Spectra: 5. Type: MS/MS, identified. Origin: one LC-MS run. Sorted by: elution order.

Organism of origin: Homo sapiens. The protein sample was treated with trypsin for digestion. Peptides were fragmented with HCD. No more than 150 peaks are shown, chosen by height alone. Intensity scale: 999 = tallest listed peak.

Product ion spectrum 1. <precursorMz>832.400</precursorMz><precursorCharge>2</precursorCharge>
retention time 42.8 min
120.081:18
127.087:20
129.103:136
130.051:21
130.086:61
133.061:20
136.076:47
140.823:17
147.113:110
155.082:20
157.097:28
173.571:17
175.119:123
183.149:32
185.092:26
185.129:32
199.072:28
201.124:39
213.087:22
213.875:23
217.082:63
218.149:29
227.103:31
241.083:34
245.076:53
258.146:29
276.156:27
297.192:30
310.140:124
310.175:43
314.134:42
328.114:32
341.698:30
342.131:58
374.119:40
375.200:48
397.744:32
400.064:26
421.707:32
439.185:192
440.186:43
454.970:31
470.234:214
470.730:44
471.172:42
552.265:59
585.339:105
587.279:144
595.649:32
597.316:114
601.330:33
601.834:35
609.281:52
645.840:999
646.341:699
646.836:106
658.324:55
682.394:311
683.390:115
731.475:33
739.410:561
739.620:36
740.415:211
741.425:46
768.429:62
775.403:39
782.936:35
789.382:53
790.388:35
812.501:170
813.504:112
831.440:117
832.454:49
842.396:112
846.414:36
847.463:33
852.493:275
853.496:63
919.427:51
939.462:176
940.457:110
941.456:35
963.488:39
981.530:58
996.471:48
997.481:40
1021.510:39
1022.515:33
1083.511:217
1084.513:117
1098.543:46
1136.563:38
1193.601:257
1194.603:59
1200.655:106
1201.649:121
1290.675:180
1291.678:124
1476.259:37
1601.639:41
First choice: [Acetyl]-SEDPPDELGPPLAER - 99%
Elemental formula: C71H110N18O28
Explained intensity: 56%
Bond coverage: 10 of 14
Measured neutral mass: 1662.785 Da
Interpreted peaks: 127.087 (int. GP-CO) | 130.051 (b1) | 155.082 (int. GP) | 175.119 (y1) | 185.092 (int. DP-CO) | 185.129 (int. LA) | 213.087 (int. DP) | 217.082 (int. ED-CO) | 241.083 (b2-H2O) | 245.076 (int. ED) | 310.140 (int. DPP) | 342.131 (int. EDP) | 374.119 (b3) | 375.200 (y3) | 439.185 (int. EDPP) | 440.186 (int. EDPP isotope) | 471.172 (b4) | 552.265 (int. PPDEL) | 585.339 (y5) | 597.316 (y11^2) | 645.840 (y12^2) | 646.341 (y12^2 isotope) | 682.394 (y6) | 739.410 (y7) | 740.415 (y7 isotope) | 741.425 (y7 2nd isotope) | 852.493 (y8) | 853.496 (y8 isotope) | 981.530 (y9) | 1193.601 (y11) | 1194.603 (y11 isotope) | 1290.675 (y12) | 1291.678 (y12 isotope)

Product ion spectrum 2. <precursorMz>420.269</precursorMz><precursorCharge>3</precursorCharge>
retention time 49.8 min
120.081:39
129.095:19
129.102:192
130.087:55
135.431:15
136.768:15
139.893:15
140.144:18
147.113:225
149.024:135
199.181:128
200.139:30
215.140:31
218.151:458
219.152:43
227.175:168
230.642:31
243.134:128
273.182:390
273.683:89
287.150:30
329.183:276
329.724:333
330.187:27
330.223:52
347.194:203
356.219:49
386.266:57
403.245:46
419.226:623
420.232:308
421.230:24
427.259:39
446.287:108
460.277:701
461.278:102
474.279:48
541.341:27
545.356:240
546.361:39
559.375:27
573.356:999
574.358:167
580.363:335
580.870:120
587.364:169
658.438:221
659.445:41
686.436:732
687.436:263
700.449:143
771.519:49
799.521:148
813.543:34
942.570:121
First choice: VFRGLLLLEAK - 99%
Elemental formula: C60H103N15O14
Explained intensity: 68%
Bond coverage: 8 of 10
Measured neutral mass: 1257.785 Da
Interpreted peaks: 120.081 (Imm-F) | 129.102 (y1-H2O) | 130.087 (y1-NH3) | 147.113 (y1) | 199.181 (int. LL-CO) | 200.139 (y2-H2O) | 215.140 (int. LE-CO) | 218.151 (y2) | 219.152 (y2 isotope) | 227.175 (int. LL) | 230.642 (y4^2) | 243.134 (int. LE) | 329.183 (y3-H2O) | 330.187 (y3-H2O isotope) | 347.194 (y3) | 356.219 (int. LLE) | 403.245 (b3) | 427.259 (int. LLEA) | 460.277 (y4) | 461.278 (y4 isotope) | 474.279 (int. FRGL) | 545.356 (a5) | 546.361 (a5 isotope) | 573.356 (b5) | 574.358 (b5 isotope) | 580.363 (y10^2) | 658.438 (a6) | 659.445 (a6 isotope) | 686.436 (b6) | 687.436 (b6 isotope) | 799.521 (b7)

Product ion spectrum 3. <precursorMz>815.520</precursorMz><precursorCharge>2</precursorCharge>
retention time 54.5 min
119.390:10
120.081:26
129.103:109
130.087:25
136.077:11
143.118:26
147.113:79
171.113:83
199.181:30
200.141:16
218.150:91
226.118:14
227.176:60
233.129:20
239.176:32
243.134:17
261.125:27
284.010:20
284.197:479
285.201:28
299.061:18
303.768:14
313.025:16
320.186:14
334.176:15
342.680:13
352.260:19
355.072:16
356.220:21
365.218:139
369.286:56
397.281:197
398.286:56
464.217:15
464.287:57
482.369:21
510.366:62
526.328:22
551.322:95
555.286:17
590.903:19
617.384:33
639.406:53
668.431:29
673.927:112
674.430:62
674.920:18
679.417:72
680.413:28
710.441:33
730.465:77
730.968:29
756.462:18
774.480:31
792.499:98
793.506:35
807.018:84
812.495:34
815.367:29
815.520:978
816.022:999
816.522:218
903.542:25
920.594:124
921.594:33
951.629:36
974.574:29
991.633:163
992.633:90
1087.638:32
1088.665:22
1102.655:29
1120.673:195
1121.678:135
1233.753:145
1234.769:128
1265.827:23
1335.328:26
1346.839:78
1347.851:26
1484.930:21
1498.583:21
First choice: GLLLLEAKLKSVFAK - 99%
Elemental formula: C78H136N18O19
Explained intensity: 87%
Bond coverage: 13 of 14
Measured neutral mass: 1629.025 Da
Interpreted peaks: 120.081 (Imm-F) | 129.103 (y1-H2O) | 130.087 (y1-NH3) | 143.118 (a2) | 147.113 (y1) | 171.113 (b2) | 199.181 (int. LL-CO) | 200.141 (y2-H2O) | 218.150 (y2) | 227.176 (int. LL) | 243.134 (int. LE) | 284.197 (b3) | 285.201 (b3 isotope) | 334.176 (int. SVF) | 356.220 (int. LLE) | 365.218 (y3) | 369.286 (a4) | 397.281 (b4) | 398.286 (b4 isotope) | 464.287 (y4) | 482.369 (a5) | 510.366 (b5) | 551.322 (y5) | 617.384 (y11^2) | 639.406 (b6) | 673.927 (y12^2) | 674.430 (y12^2 isotope) | 679.417 (y6) | 710.441 (b7) | 730.465 (y13^2) | 730.968 (y13^2 isotope) | 774.480 (y7-H2O) | 792.499 (y7) | 793.506 (y7 isotope) | 815.520 (precursor^2) | 816.022 (precursor^2 isotope) | 816.522 (precursor^2 2nd isotope) | 920.594 (y8) | 921.594 (y8 isotope) | 951.629 (b9) | 991.633 (y9) | 992.633 (y9 isotope) | 1102.655 (y10-H2O) | 1120.673 (y10) | 1121.678 (y10 isotope) | 1233.753 (y11) | 1265.827 (b12) | 1346.839 (y12) | 1347.851 (y12 isotope)

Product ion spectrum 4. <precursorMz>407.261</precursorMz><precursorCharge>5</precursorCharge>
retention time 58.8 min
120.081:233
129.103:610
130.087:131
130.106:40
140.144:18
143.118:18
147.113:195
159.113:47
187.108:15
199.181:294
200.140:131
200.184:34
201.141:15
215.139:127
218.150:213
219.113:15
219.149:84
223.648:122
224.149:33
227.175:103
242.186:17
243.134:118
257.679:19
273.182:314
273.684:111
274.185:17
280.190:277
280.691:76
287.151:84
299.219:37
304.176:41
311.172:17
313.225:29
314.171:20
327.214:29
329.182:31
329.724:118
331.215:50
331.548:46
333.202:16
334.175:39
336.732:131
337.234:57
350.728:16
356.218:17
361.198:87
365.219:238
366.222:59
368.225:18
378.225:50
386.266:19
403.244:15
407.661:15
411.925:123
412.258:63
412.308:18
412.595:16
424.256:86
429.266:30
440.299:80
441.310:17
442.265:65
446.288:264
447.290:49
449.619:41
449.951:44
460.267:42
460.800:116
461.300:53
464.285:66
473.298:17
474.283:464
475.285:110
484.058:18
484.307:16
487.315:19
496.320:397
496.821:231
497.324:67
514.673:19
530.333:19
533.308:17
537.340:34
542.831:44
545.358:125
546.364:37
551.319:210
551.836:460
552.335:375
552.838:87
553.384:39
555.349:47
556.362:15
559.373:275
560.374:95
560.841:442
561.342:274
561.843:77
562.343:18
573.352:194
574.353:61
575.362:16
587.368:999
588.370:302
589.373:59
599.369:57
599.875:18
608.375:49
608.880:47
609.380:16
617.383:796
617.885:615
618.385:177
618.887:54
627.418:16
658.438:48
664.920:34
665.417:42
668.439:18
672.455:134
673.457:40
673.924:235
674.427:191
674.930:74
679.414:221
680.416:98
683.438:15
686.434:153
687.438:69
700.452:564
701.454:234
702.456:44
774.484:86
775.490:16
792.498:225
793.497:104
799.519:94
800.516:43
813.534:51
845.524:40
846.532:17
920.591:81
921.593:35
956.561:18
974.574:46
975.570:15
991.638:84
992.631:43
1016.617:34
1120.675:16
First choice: VFRGLLLLEAKLKSVFAK - 99%
Elemental formula: C98H166N24O22
Explained intensity: 67%
Bond coverage: 15 of 17
Measured neutral mass: 2031.269 Da
Interpreted peaks: 120.081 (Imm-F) | 129.103 (y1-H2O) | 130.087 (y1-NH3) | 130.106 (y1-H2O isotope) | 147.113 (y1) | 159.113 (int. SV-CO) | 187.108 (int. SV) | 199.181 (int. LL-CO) | 200.140 (y2-H2O) | 200.184 (int. LL-CO isotope) | 201.141 (y2-H2O isotope) | 215.139 (int. LE-CO) | 218.150 (y2) | 219.113 (int. FA) | 219.149 (a2) | 227.175 (int. LL) | 242.186 (int. KL) | 243.134 (int. LE) | 304.176 (int. FR) | 311.172 (int. EAK-H2O) | 313.225 (int. AKL) | 314.171 (int. LEA) | 327.214 (int. RGL) | 329.182 (int. EAK) | 331.215 (y9^3) | 331.548 (y9^3 isotope) | 334.175 (int. SVF) | 356.218 (int. LLE) | 361.198 (int. FRG) | 365.219 (y3) | 366.222 (y3 isotope) | 403.244 (b3) | 411.925 (y11^3) | 412.258 (y11^3 isotope) | 412.595 (y11^3 2nd isotope) | 440.299 (int. RGLL) | 442.265 (int. LEAK) | 449.619 (y12^3) | 449.951 (y12^3 isotope) | 460.267 (b4) | 460.800 (y8^2) | 461.300 (y8^2 isotope) | 464.285 (y4) | 474.283 (int. FRGL) | 475.285 (int. FRGL isotope) | 487.315 (y13^3) | 496.320 (y9^2) | 496.821 (y9^2 isotope) | 497.324 (y9^2 2nd isotope) | 533.308 (y5-H2O) | 545.358 (a5) | 546.364 (a5 isotope) | 551.319 (y5) | 551.836 (y10-H2O^2) | 552.335 (y10-H2O^2 isotope) | 552.838 (y10-H2O^2 2nd isotope) | 560.841 (y10^2) | 561.342 (y10^2 isotope) | 561.843 (y10^2 2nd isotope) | 562.343 (y10^2 3rd isotope) | 573.352 (b5) | 574.353 (b5 isotope) | 608.375 (y11-H2O^2) | 608.880 (y11-H2O^2 isotope) | 609.380 (y11-H2O^2 2nd isotope) | 617.383 (y11^2) | 617.885 (y11^2 isotope) | 618.385 (y11^2 2nd isotope) | 618.887 (y11^2 3rd isotope) | 658.438 (a6) | 664.920 (y12-H2O^2) | 665.417 (y12-NH3^2) | 673.924 (y12^2) | 674.427 (y12^2 isotope) | 674.930 (y12^2 2nd isotope) | 679.414 (y6) | 680.416 (y6 isotope) | 686.434 (b6) | 687.438 (b6 isotope) | 774.484 (y7-H2O) | 775.490 (y7-H2O isotope) | 792.498 (y7) | 793.497 (y7 isotope) | 799.519 (b7) | 800.516 (b7 isotope) | 920.591 (y8) | 921.593 (y8 isotope) | 991.638 (y9) | 1120.675 (y10)

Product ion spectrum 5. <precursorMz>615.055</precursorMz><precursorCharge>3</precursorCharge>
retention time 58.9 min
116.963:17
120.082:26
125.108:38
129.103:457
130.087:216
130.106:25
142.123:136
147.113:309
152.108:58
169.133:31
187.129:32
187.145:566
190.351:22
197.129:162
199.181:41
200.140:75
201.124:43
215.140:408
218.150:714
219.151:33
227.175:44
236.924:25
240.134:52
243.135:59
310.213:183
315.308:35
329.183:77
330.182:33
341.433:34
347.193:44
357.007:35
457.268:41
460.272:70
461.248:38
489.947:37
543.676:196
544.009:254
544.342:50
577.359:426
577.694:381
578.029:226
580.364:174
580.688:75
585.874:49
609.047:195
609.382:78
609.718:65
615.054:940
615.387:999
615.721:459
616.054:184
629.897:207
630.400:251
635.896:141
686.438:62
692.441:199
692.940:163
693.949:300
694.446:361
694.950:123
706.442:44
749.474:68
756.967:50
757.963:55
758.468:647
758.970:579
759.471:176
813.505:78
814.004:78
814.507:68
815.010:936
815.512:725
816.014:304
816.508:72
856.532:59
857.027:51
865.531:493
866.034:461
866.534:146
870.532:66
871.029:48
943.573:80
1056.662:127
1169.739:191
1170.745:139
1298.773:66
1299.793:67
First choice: LTLEKVFRGLLLLEAK - 99%
Elemental formula: C87H151N21O22
Explained intensity: 88%
Bond coverage: 11 of 15
Measured neutral mass: 1842.143 Da
Interpreted peaks: 120.082 (Imm-F) | 129.103 (y1-H2O) | 130.087 (y1-NH3) | 130.106 (y1-H2O isotope) | 147.113 (y1) | 187.145 (a2) | 197.129 (b2-H2O) | 199.181 (int. LL-CO) | 200.140 (y2-H2O) | 201.124 (y2-NH3) | 215.140 (b2) | 218.150 (y2) | 219.151 (y2 isotope) | 227.175 (int. LL) | 243.135 (int. LE) | 310.213 (b3-H2O) | 329.183 (y3-H2O) | 347.193 (y3) | 457.268 (b4) | 543.676 (y14^3) | 544.009 (y14^3 isotope) | 544.342 (y14^3 2nd isotope) | 577.359 (y15^3) | 577.694 (y15^3 isotope) | 578.029 (y15^3 2nd isotope) | 580.364 (y10^2) | 609.047 (precursor-H2O^3) | 609.382 (precursor-H2O^3 isotope) | 609.718 (precursor-H2O^3 2nd isotope) | 615.054 (precursor^3) | 615.387 (precursor^3 isotope) | 615.721 (precursor^3 2nd isotope) | 616.054 (precursor^3 3rd isotope) | 629.897 (y11^2) | 630.400 (y11^2 isotope) | 635.896 (b11^2) | 692.441 (b12^2) | 692.940 (b12^2 isotope) | 693.949 (y12^2) | 694.446 (y12^2 isotope) | 694.950 (y12^2 2nd isotope) | 758.468 (y13^2) | 758.970 (y13^2 isotope) | 759.471 (y13^2 2nd isotope) | 813.505 (b14^2) | 814.004 (b14^2 isotope) | 814.507 (b14^2 2nd isotope) | 815.010 (y14^2) | 815.512 (y14^2 isotope) | 816.014 (y14^2 2nd isotope) | 856.532 (y15-H2O^2) | 857.027 (y15-H2O^2 isotope) | 865.531 (y15^2) | 866.034 (y15^2 isotope) | 866.534 (y15^2 2nd isotope)